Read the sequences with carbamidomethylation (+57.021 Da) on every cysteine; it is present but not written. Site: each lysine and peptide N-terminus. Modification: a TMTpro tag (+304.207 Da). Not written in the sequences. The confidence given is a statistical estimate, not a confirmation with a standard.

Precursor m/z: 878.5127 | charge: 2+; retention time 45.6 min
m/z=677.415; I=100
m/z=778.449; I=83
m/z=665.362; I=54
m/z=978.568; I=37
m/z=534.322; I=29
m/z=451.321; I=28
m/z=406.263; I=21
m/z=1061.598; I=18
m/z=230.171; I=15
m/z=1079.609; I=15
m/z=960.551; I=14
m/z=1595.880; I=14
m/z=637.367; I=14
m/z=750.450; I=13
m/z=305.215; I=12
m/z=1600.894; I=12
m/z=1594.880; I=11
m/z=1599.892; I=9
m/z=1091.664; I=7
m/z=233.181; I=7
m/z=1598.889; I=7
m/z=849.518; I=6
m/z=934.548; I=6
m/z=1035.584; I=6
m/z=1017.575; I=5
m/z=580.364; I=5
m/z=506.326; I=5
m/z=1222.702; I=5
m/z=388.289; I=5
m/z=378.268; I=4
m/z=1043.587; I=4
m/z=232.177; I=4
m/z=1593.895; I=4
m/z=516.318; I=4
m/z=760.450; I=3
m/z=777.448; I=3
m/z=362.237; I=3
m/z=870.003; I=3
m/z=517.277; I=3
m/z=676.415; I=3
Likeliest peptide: TQMLVTTPEK
Confidence: 0.99
Mods: only the fixed ones | Molecular formula: C65[13C]14H136N14[15N]4O23S | Calculated mass: 1755.0098 Da | Precursor error: +0.6 ppm | Backbone bonds with an ion: 8 of 9 | Measured neutral mass: 1755.011 Da
Labelled peaks:
whole tag	305.215
a1	378.268
b1	406.263
y1	451.321
a2	506.326
b2	534.322
y2	580.364
a3	637.367
b3	665.362
y3	677.415
a4	750.450
y4-H2O	760.450
b4	778.449
precursor-NH3^2	870.003
b6-H2O	960.551
b6	978.568
b7-H2O	1061.598
b7	1079.609
y7	1091.664
y8	1222.702

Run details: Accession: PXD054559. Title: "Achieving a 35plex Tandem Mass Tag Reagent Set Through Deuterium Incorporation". Organism of origin: Homo sapiens. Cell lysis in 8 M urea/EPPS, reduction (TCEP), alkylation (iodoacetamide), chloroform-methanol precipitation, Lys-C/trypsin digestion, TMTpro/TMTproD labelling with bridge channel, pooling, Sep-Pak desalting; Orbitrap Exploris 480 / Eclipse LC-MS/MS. Protease used: trypsin. Fragmentation = HCD.